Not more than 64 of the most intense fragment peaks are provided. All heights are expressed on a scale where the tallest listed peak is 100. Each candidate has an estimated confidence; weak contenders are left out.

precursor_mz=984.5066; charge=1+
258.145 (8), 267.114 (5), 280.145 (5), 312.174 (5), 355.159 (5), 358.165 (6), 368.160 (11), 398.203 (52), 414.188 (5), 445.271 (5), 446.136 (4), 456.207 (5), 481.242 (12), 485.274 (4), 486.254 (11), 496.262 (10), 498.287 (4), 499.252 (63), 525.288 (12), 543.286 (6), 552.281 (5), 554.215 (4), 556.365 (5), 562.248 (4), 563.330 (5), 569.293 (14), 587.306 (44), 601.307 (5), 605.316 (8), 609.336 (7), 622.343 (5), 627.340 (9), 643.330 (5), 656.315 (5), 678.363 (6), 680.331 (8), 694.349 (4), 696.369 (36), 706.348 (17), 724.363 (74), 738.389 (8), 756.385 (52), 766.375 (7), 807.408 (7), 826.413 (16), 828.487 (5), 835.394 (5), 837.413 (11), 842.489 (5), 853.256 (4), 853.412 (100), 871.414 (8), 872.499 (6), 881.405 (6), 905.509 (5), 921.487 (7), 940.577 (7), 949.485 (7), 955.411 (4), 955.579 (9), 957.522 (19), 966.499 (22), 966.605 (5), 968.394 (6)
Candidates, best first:
- LDEKTHEL: very high
PTMs: none
Theoretical neutral mass: 983.4924 Da
Bond coverage: 7 of 7
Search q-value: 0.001
Protein match: Pseudouridylate synthase PUS7L (PUS7L, Q9H0K6)
Species: Homo sapiens
Measured neutral mass: 983.499 Da
Annotated peaks: [(258.145, "int(EK)"), (358.165, "b3"), (368.160, "int(THE)"), (398.203, "y3"), (481.242, "y4-H2O"), (486.254, "b4"), (499.252, "y4"), (569.293, "b5-H2O"), (587.306, "b5"), (609.336, "y5-H2O"), (627.340, "y5"), (696.369, "a6"), (706.348, "b6-H2O"), (724.363, "b6"), (738.389, "y6-H2O"), (756.385, "y6"), (835.394, "b7-H2O"), (853.412, "b7"), (871.414, "y7"), (966.499, "parent-H2O")]

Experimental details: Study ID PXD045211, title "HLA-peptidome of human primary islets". Origin (species): Homo sapiens. Islets lysed by bead beating in IGEPAL buffer; HLA-I complexes immunoprecipitated with W6/32 beads, peptides acid-eluted, 5 kDa filtered, C18 cleaned; nanoElute Aurora C18 60 min gradient on timsTOF SCP, DDA-PASEF. The sample: material: pancreatic islets; clinical group: non-diabetic donor; treatment: none (untreated); extract: HLA class I-bound peptides (W6/32 immunoprecipitation). Was there a digestion step? No, the peptides were measured without protease treatment. Spectrometer: timsTOF SCP.